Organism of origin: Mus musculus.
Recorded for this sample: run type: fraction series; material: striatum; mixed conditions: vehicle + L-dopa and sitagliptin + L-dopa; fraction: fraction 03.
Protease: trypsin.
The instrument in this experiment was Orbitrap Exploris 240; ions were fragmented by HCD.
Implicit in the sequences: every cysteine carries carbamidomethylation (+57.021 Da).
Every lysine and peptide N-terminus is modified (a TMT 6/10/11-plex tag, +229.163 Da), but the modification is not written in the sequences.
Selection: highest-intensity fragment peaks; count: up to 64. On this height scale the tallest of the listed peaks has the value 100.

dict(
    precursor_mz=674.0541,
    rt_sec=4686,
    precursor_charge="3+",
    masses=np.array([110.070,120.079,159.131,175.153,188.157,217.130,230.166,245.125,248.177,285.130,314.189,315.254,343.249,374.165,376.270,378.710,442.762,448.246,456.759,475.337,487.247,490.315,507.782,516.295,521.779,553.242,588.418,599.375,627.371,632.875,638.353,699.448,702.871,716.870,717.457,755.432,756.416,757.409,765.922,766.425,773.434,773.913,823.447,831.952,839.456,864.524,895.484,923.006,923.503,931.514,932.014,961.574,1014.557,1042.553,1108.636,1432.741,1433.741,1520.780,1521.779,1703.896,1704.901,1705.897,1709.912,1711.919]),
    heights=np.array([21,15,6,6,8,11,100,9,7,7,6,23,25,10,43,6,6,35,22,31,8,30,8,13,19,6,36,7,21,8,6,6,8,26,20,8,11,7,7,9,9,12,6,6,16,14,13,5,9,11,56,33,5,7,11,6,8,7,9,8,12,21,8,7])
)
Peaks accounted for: y1 +K at 376.270 | y2 +V at 475.337 | y3 +L at 588.418 | y4 +E at 717.457 | y5 +F at 864.524 | y6 +P at 961.574 | y7 +F at 1108.636 | y8 2+ +R at 632.875 | y10 2+ +HE at 765.922 | y11 2+ +F at 839.456 | b1 +I at 343.249 | b2 +F at 490.315 | b3 +H at 627.371 | b3 2+ at 314.189 | b4 +E at 756.416 | b4 2+ at 378.710 | b5 2+ +R at 456.759 | b9 at 1432.741 | b9 2+ at 716.870 | y4-H2O at 699.448 | y10-NH3 2+ at 757.409 | b5-NH3 at 895.484 | b5-NH3 2+ at 448.246 | b6-NH3 at 1042.553 | b6-NH3 2+ at 521.779 | a1 at 315.254 | a3 at 599.375 | FP-CO internal at 217.130 | FP internal at 245.125 | FH internal at 285.130 | PFE internal at 374.165 | PFEL internal at 487.247 | imm(H) at 110.070 | imm(F) at 120.079 | tag ion at 230.166 | y10 2+ 13C at 766.425 | b9 13C at 1433.741
Assignment: IFHERFPFELVK
Confidence: 50%
Also possible: IFHERFPFEIVK [50%]
Mass alone cannot separate the I and L versions.
Precursor neutral mass: 2019.140 Da